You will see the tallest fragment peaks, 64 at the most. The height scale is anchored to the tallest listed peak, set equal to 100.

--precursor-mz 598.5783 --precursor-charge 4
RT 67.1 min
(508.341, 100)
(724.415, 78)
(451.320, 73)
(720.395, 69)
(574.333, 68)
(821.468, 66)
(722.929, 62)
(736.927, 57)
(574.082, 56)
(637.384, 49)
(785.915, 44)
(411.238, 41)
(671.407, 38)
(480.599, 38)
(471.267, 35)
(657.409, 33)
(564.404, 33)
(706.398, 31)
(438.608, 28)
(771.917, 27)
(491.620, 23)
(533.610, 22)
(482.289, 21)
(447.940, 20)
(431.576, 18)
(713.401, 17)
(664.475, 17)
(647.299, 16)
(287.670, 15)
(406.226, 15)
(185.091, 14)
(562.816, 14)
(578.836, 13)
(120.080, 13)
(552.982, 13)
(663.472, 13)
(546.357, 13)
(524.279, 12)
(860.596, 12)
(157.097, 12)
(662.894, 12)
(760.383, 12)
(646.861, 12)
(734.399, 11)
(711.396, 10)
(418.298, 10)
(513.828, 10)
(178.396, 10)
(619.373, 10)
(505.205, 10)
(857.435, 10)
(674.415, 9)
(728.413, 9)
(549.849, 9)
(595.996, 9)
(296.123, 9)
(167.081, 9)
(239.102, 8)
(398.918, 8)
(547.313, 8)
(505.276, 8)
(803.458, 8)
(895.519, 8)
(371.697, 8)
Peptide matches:
* (tmtpro)-LRIS(ph)NRPAFMPSEGK(tmtpro) | 50%
* (tmtpro)-LRLS(ph)NRPAFMPSEGK(tmtpro) | 50%
Measured neutral mass: 2390.284 Da
Annotation (first sequence): 508.341 = y2, 724.415 = y4, 451.320 = y1, 720.395 = b9++, 574.333 = precursor-H3PO4++++ iso1, 821.468 = y5, 736.927 = b10-H3PO4++, 574.082 = precursor-H3PO4++++, 637.384 = y3, 785.915 = b10++, 411.238 = y5++, 671.407 = b9-H3PO4++, 480.599 = b9+++, 706.398 = y4-H2O, 431.576 = b8+++, 185.091 = internal PS, 562.816 = b6++, 120.080 = immonium F, 524.279 = b10+++, 157.097 = internal PS-CO, 646.861 = b8++, 711.396 = b9-H2O++, 418.298 = b1, 513.828 = b6-H3PO4++, 619.373 = y3-H2O, 167.081 = internal PS-H2O, 803.458 = y5-H2O

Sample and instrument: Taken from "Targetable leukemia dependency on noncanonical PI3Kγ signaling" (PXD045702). Sample source (organism): Homo sapiens. Recorded for this sample: extract: phosphopeptide enrichment (Fe-NTA). Digestion: trypsin. Instrument: Orbitrap Fusion Lumos (fragmentation by HCD).